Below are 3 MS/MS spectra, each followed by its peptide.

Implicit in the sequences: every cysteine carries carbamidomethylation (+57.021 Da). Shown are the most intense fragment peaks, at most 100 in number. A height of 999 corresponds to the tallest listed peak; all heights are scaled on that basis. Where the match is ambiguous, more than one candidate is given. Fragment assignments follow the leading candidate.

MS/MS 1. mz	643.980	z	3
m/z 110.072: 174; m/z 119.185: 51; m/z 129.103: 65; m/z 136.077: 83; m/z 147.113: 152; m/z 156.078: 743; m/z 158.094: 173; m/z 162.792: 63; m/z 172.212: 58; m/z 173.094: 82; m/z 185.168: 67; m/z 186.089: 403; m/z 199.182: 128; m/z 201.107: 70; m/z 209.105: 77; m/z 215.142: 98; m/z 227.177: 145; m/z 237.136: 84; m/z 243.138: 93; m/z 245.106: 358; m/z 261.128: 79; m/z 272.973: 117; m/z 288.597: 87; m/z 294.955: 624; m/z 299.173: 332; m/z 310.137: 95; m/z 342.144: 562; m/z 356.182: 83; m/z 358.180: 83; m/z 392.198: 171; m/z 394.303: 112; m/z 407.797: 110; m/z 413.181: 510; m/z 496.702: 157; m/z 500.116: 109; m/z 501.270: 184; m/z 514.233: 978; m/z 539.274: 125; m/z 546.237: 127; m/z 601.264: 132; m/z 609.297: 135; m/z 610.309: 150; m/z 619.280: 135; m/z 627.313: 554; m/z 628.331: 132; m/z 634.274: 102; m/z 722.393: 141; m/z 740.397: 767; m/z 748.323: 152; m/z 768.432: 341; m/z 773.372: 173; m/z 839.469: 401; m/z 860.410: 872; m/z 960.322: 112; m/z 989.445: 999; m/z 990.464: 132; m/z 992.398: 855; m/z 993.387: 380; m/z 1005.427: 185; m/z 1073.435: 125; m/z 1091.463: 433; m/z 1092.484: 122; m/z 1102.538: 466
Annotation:
156.078  y1 +H
342.144  y3 +GE
413.181  y4 +A
514.233  y5 +T
627.313  y6 +L
740.397  y7 +L
839.469  y8 +V
261.128  b2 +LM(ox)
619.280  b5 +ETQ
748.323  b6 +E
992.398  b8 +ED
1091.463  b9 +V
609.297  y6-18
722.393  y7-18
601.264  b5-18
173.094  TA internal
199.182  LL-28 internal
215.142  LT internal
227.177  LL internal
110.072  imm H
Putative IDs:
- LM(ox)ETQEEDVVLLTAGEH (0.99)

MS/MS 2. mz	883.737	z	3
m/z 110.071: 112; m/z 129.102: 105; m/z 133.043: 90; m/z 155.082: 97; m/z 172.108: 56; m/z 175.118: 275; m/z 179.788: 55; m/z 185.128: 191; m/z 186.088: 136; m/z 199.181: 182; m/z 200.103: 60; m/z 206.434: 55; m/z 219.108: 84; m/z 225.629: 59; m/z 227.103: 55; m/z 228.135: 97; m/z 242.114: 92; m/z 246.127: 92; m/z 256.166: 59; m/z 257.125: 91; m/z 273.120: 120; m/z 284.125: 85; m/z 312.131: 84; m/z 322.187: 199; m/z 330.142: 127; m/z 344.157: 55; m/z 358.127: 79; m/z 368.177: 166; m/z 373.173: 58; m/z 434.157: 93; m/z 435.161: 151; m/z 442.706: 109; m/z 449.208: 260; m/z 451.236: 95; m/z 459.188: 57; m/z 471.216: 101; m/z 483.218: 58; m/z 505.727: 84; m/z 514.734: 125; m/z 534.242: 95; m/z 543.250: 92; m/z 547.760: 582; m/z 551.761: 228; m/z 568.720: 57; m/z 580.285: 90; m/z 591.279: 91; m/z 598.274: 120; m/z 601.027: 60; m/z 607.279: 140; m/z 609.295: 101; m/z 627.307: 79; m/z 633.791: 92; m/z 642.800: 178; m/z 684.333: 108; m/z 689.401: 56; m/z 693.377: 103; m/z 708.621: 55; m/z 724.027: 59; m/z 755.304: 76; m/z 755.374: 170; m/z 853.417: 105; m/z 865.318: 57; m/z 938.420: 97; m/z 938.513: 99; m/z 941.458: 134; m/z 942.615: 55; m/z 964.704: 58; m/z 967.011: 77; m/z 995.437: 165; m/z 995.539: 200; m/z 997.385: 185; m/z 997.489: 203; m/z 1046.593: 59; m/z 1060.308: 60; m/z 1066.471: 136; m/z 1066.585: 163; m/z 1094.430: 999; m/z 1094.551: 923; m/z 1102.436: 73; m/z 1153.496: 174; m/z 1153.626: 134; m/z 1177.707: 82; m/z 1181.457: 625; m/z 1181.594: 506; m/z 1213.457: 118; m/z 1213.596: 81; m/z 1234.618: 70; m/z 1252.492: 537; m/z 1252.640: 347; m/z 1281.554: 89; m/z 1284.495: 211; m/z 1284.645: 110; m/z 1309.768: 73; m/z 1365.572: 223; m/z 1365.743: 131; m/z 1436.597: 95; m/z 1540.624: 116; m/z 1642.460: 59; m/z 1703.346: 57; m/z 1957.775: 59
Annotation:
175.118  y1 +R
322.187  y2 +F
451.236  y3 +E
580.285  y4 +E
693.377  y5 +L
547.760  y9^2
591.279  y10^2 +S
368.177  b3 +VMH
627.307  b6 +TSA
684.333  b7 +G
442.706  b9^2 +AE
471.216  b10^2 +G
514.734  b11^2 +S
543.250  b12^2 +G
607.279  b13^2 +Q
642.800  b14^2 +A
609.295  b6-18
505.727  b11-18^2
534.242  b12-18^2
598.274  b13-18^2
633.791  b14-18^2
110.071  imm H
133.043  imm C(cam)
Putative IDs:
- VMHTSAGAEGSGQALASPGSCLEEFR (0.90)

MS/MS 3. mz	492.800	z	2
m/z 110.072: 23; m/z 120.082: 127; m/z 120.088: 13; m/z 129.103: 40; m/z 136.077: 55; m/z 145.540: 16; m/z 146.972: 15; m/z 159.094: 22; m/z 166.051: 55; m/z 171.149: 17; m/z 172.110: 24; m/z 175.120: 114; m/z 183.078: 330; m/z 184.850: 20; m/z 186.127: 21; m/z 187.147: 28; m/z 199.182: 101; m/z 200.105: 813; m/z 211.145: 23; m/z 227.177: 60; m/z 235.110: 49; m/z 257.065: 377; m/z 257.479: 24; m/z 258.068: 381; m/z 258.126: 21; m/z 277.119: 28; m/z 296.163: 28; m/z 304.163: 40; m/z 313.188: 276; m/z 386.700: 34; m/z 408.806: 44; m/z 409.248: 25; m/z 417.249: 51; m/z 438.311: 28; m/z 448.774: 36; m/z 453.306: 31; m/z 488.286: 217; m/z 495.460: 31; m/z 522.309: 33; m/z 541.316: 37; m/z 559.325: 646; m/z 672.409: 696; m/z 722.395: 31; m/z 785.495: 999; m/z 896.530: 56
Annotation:
175.120  y1 +R
304.163  y2 +E
417.249  y3 +L
488.286  y4 +A
559.325  y5 +A
672.409  y6 +L
785.495  y7 +L
541.316  y5-18
199.182  LL-28 internal
227.177  LL internal
Putative IDs:
- (carb)-RLLAALER (0.90)

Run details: The material is from Homo sapiens. For these spectra the fragmentation method was HCD.